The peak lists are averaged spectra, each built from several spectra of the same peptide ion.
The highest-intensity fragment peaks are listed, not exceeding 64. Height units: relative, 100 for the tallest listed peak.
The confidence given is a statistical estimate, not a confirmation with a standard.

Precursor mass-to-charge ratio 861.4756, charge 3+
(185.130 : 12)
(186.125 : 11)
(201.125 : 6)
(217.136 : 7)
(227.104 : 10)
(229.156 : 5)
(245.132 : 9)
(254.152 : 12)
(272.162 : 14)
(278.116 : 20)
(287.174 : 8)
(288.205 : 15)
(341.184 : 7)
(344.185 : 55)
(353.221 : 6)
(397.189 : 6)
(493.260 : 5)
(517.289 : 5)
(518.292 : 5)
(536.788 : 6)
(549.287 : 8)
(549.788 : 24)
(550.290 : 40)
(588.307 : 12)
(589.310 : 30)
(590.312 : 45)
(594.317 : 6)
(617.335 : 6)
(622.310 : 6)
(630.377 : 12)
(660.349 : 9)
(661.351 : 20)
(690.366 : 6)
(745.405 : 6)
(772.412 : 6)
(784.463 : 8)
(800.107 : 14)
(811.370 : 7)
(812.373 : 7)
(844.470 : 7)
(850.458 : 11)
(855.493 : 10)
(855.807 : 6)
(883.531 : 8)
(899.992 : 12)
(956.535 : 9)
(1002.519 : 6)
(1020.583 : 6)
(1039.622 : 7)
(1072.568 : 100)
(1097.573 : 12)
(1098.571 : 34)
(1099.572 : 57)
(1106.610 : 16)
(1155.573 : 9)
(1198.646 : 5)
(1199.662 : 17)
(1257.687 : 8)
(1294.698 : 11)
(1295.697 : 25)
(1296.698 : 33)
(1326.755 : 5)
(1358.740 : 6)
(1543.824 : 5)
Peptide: AISVGDKIVGVGQTGKPMVDVIGWR (high)
PTMs: none | Formula: C115H192N32O33S | Backbone bonds with an ion: 14 of 24 | Taxon: Escherichia coli
Identified fragments: 185.130 = b2, 186.125 = internal-GK, 201.125 = internal-IS, 254.152 = b3-H2O, 272.162 = b3, 287.174 = internal-TGK, 353.221 = b4-H2O, 536.788 = y9(2+), 630.377 = y5, 745.405 = y6, 772.412 = y14(2+), 784.463 = b8, 800.107 = y23(3+), 844.470 = y7, 850.458 = y16(2+), 855.807 = prec-NH3(3+), 883.531 = b9, 899.992 = y17(2+), 956.535 = y18(2+), 1020.583 = y19(2+), 1039.622 = b11, 1072.568 = y9, 1106.610 = y21(2+), 1199.662 = y23(2+), 1257.687 = y11, 1358.740 = y12, 1543.824 = y14

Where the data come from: Taxon: Escherichia coli. Dissociation method: HCD.